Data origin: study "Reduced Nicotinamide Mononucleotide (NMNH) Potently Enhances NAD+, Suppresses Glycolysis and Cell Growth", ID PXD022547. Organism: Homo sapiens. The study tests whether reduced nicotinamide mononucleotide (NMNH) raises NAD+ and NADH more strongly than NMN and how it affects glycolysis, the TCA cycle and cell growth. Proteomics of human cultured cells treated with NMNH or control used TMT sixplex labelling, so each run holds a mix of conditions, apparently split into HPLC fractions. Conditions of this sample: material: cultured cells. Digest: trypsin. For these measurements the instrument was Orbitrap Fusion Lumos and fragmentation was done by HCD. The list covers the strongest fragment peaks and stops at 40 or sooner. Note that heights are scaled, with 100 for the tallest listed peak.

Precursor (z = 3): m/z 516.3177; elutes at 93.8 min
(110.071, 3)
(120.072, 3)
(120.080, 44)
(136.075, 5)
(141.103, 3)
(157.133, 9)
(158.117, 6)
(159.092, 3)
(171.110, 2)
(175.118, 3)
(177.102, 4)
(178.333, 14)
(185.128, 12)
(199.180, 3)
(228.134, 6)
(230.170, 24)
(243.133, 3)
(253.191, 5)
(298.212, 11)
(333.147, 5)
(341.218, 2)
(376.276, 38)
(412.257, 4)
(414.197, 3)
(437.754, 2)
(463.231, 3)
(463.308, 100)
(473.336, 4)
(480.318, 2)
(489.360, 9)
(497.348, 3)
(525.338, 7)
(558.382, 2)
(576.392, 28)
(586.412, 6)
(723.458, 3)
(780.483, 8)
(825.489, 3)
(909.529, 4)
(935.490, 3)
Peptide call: LALIGGLEGFLSK[TMT6plex] [0.99]
Modifications: a TMT 6/10/11-plex tag on K13 | Monoisotopic mass: 1545.9333 Da | Mass error: -1.3 ppm | Bonds covered: 9 of 12 | Source protein: Pentatricopeptide repeat-containing protein 1, mitochondrial (PTCD1, O75127) | Observed mass: 1545.931 Da | Order taken from the database: L1-A2, I4-G6
Assigned peaks:
(110.071, 3) "unassigned"
(120.072, 3) "unassigned"
(120.080, 44) "Imm-F"
(136.075, 5) "unassigned"
(141.103, 3) "unassigned"
(157.133, 9) "a2"
(158.117, 6) "unassigned"
(159.092, 3) "unassigned"
(171.110, 2) "unassigned"
(175.118, 3) "unassigned"
(177.102, 4) "unassigned"
(178.333, 14) "unassigned"
(185.128, 12) "b2"
(199.180, 3) "unassigned"
(228.134, 6) "internal IGG"
(230.170, 24) "intact tag"
(243.133, 3) "internal LE"
(253.191, 5) "unassigned"
(298.212, 11) "b3"
(333.147, 5) "unassigned"
(341.218, 2) "internal LIGG"
(376.276, 38) "y1"
(412.257, 4) "unassigned"
(414.197, 3) "unassigned"
(437.754, 2) "unassigned"
(463.231, 3) "unassigned"
(463.308, 100) "y2"
(473.336, 4) "unassigned"
(480.318, 2) "unassigned"
(489.360, 9) "unassigned"
(497.348, 3) "a6"
(525.338, 7) "b6"
(558.382, 2) "y3-H2O"
(576.392, 28) "y3"
(586.412, 6) "unassigned"
(723.458, 3) "y4"
(780.483, 8) "y5"
(825.489, 3) "unassigned"
(909.529, 4) "y6"
(935.490, 3) "unassigned"